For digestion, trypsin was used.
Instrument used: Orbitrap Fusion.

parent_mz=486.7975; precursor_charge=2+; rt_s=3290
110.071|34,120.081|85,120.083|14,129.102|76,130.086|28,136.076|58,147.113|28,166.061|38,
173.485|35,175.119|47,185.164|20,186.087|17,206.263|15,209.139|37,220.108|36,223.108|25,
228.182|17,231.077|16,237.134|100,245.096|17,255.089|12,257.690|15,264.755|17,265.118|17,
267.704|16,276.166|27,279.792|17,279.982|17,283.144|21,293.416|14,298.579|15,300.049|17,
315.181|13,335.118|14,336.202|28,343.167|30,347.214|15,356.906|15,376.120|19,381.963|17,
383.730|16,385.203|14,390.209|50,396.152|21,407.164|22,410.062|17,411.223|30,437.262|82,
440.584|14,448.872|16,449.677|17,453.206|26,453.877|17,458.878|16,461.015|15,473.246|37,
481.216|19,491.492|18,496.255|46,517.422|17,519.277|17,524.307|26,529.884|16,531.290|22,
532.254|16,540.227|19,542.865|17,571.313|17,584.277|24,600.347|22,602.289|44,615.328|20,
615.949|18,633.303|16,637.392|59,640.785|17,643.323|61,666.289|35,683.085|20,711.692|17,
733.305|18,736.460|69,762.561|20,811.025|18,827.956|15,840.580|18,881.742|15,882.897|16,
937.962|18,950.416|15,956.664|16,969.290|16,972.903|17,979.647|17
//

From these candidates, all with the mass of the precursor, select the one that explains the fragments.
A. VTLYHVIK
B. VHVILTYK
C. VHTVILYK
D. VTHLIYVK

The answer is B.

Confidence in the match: confident
Matched peaks: 147.11 (y1 +K) | 411.22 (y3 +TY) | 524.31 (y4 +L) | 637.39 (y5 +I) | 736.46 (y6 +V) | 437.26 (y7 2+ +H) | 237.13 (b2 +VH) | 336.20 (b3 +V) | 129.10 (y1-H2O) | 130.09 (y1-NH3) | 209.14 (a2) | 110.07 (imm H) | 136.08 (imm Y)